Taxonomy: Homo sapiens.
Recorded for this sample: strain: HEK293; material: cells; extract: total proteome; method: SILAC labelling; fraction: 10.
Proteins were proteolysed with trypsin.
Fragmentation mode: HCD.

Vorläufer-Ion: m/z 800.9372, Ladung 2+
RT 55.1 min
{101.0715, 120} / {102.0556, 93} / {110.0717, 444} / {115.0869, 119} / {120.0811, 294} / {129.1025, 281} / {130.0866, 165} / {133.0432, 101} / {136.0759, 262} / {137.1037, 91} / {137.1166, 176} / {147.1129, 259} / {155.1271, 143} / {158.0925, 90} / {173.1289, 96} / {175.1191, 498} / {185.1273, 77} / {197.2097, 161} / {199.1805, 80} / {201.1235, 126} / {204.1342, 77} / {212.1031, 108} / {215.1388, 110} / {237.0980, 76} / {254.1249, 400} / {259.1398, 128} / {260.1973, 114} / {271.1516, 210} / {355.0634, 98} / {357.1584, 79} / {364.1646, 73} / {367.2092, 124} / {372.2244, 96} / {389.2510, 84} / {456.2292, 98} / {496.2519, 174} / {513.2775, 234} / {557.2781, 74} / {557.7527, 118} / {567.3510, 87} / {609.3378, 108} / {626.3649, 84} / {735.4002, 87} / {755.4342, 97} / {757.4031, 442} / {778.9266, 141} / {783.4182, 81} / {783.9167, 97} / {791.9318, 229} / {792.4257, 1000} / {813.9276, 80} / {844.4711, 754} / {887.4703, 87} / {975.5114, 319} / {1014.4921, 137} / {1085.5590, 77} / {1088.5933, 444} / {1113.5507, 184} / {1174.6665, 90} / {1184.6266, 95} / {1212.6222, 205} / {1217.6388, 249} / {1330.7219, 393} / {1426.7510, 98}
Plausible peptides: {"NRLELMPC[Carbamidomethyl]VVLTR": 0.99}
Elemental formula: C68H121N21O19S2
Matched intensity: 63%
Backbone bonds with an ion: 9 of 12
Organism: Homo sapiens
Measured neutral mass: 1599.860 Da
Labelled peaks:
- imm E, 102.0556
- imm C(cam), 133.0432
- y1-NH3, 158.0925
- y1, 175.1191
- internal LT, 215.1388
- b2-NH3, 254.1249
- y2-NH3, 259.1398
- b2, 271.1516
- internal PC[Carbamidomethyl]V, 357.1584
- b3-NH3, 367.2092
- y3-NH3, 372.2244
- y3, 389.2510
- internal PC[Carbamidomethyl]VV, 456.2292
- b4-NH3, 496.2519
- b4, 513.2775
- b9²⁺, 557.2781
- b5-NH3, 609.3378
- b5, 626.3649
- y12-NH3²⁺, 735.4002
- b6, 757.4031
- precursor-H2O²⁺, 791.9318
- precursor-NH3²⁺, 792.4257
- y7, 844.4711
- y8, 975.5114
- b8, 1014.4921
- a9, 1085.5590
- y9, 1088.5933
- b9, 1113.5507
- a10, 1184.6266
- b10, 1212.6222
- y10, 1217.6388
- y11, 1330.7219
- b12, 1426.7510